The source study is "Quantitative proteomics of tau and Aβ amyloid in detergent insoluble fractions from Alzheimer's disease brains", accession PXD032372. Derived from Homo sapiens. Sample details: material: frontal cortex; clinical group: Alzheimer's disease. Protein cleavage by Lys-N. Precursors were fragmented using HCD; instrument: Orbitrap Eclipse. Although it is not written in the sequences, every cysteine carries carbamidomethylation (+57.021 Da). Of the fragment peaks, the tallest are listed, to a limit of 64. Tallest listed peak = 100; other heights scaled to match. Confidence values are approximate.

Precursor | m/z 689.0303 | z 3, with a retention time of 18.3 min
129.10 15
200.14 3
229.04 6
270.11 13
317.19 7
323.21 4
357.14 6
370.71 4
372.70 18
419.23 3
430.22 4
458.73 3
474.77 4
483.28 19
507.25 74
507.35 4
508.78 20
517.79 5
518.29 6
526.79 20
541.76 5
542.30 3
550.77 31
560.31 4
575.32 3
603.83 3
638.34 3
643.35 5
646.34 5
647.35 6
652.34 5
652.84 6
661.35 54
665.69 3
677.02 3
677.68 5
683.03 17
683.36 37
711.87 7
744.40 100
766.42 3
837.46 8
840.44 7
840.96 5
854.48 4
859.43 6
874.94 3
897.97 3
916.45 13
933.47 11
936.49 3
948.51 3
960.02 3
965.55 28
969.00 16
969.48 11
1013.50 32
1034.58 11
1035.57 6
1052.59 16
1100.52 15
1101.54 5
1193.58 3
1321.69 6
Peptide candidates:
1) KAAN[Deamidated]RTPPKSPGDPSKDRAA [secure, 98%]
PTMs: deamidation on N4; Chemical formula: C86H145N29O30; Calculated monoisotopic mass: 2064.0712 Da; Explained intensity: 88%; Bond coverage: 16 of 19; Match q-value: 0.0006; Protein: Tubulin polymerization-promoting protein (TPPP, O94811); Protein positions: 9-28; Protein's organism: Homo sapiens; Neutral mass: 2064.069 Da; Residues whose order the peaks leave open: K16-D17, R18-A20
Marked peaks: 317.19 = y3 +RAA | 560.31 = y5 +KD | 647.35 = y6 +S | 744.40 = y7 +P | 372.70 = y7++ | 859.43 = y8 +D | 430.22 = y8++ | 916.45 = y9 +G | 458.73 = y9++ | 1013.50 = y10 +P | 507.25 = y10++ | 1100.52 = y11 +S | 550.77 = y11++ | 711.87 = y14++ +PPK | 840.44 = y16++ +RT | 897.97 = y17++ +N[Deamidated] | 933.47 = y18++ +A | 969.00 = y19++ +A | 646.34 = y19+++ | 200.14 = b2 +KA | 542.30 = b5 +AN[Deamidated]R | 643.35 = b6 +T | 370.71 = b7++ +P | 837.46 = b8 +P | 419.23 = b8++ | 965.55 = b9 +K | 483.28 = b9++ | 1052.59 = b10 +S | 526.79 = b10++ | 575.32 = b11++ +P | 603.83 = b12++ +G | 1321.69 = b13 +D | 661.35 = b13++ | 874.94 = b17++ | 541.76 = y11-H2O++ | 948.51 = b9-NH3 | 474.77 = b9-NH3++ | 1034.58 = b10-H2O | 1035.57 = b10-NH3 | 517.79 = b10-H2O++ | 518.29 = b10-NH3++ | 652.34 = b13-H2O++ | 652.84 = b13-NH3++ | 683.03 = parent-H2O+++ | 683.36 = parent-NH3+++ | 270.11 = int. PGD | 323.21 = int. PPK | 357.14 = int. SPGD